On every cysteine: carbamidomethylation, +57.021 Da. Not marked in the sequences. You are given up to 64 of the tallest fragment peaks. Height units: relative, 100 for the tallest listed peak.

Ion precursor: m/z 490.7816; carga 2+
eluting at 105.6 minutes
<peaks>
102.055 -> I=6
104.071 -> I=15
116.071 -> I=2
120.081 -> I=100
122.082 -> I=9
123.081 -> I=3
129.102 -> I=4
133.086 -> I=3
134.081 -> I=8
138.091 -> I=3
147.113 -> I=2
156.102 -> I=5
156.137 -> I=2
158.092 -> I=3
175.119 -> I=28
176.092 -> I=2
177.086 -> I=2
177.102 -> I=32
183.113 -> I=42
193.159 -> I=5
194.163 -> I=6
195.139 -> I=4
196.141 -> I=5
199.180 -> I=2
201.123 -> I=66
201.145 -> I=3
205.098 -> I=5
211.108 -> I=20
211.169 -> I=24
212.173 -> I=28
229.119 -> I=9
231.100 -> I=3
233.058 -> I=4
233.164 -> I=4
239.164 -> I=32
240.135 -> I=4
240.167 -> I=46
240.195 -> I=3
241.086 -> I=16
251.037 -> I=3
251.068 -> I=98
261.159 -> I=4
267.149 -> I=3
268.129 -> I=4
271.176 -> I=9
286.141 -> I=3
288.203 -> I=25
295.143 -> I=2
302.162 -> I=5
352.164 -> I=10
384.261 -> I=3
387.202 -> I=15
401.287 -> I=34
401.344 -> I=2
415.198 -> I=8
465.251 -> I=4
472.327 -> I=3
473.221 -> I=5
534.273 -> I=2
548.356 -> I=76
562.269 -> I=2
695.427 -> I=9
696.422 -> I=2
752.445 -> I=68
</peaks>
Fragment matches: y1 175.119, y2 288.203, y3 401.287, y4 548.356, y5 695.427, y6 752.445, b2 229.119, b3 286.141, y1-NH3 158.092, y2-NH3 271.176, y3-NH3 384.261, b2-H2O 211.108, b3-H2O 268.129, b4-H2O 415.198, b5-H2O 562.269, a1 102.055, a2 201.123, internal-GF-CO 177.102, internal-GF 205.098, internal-FI-CO 233.164, internal-FI 261.159, internal-FF-CO 267.149, internal-FF 295.143, internal-GFF 352.164, internal-GFFI 465.251, imm F 120.081
What it could be:
1. EVGFFIIR [very strong, 99%]
Modified residues: none
Calculated mass: 979.5491 Da
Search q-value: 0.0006
Species: Homo sapiens

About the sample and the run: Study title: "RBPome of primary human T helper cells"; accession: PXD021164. Material from Homo sapiens was analysed. Sample conditions: material: induced regulatory CD4+ T cells; treatment: UV crosslinking; extract: oligo-dT RNA interactome capture eluate, RNase treated. Enzymatic digestion was performed using trypsin. The mass spectrometer used was Q Exactive HF, with HCD as the fragmentation method.